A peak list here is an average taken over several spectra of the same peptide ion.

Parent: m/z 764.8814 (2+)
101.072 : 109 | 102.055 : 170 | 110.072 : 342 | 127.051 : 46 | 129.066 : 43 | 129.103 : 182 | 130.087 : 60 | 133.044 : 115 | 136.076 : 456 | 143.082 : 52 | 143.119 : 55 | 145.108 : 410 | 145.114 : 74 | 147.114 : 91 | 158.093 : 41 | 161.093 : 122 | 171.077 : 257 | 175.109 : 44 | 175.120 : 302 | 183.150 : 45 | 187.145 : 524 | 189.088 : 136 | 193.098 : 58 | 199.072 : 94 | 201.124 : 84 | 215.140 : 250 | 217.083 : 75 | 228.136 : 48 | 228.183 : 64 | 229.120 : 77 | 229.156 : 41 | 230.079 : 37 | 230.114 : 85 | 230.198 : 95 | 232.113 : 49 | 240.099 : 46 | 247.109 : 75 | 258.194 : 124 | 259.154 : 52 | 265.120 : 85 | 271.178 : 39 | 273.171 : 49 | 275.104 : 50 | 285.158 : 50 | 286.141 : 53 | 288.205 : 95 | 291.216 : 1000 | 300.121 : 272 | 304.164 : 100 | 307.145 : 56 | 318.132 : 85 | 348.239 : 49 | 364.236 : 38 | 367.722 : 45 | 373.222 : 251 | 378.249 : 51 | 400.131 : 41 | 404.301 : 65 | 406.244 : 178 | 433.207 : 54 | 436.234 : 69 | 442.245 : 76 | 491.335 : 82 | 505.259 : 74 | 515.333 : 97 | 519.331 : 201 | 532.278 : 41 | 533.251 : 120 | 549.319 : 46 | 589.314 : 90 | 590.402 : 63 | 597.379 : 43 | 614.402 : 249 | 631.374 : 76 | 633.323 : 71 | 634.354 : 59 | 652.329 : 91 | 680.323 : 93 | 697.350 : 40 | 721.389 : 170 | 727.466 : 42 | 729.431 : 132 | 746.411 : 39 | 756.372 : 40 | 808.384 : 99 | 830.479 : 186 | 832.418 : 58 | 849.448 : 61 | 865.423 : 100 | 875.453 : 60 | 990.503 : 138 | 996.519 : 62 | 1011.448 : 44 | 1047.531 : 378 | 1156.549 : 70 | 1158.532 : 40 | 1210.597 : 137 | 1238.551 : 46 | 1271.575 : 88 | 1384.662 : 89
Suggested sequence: (itraq4)-IDC(cam)FQSDIDK(itraq4) (confidence 99%)
Modified residues: an iTRAQ 4-plex tag on the N-terminus, carbamidomethylation on C3 and an iTRAQ 4-plex tag on K10
Formula: C60[13C]6H105N15[15N]2O22S
Calculated monoisotopic mass: 1527.7483 Da
Matched intensity: 31%
Bond coverage: 9 of 9
Order not shown by the fragments: none
Peak identities: y1 (291.22) | cleaved tag (145.11) | b2 (373.22) | y3 (519.33) | y2 (406.24) | y5 (721.39) | b1 (258.19) | b3 (533.25) | Imm-C(cam) (133.04) | Imm-Q (101.07) | b5 (808.38) | a1 (230.20) | b4 (680.32) | a4 (652.33) | y9 (1271.58) | a3 (505.26) | y8 (1156.55) | y7 (996.52) | y6 (849.45) | y4 (634.35) | y6-NH3 (832.42) | b9 (1238.55) | p-NH3²⁺ (756.37)

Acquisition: The sample derives from Plasmodium falciparum. Fragmented by HCD.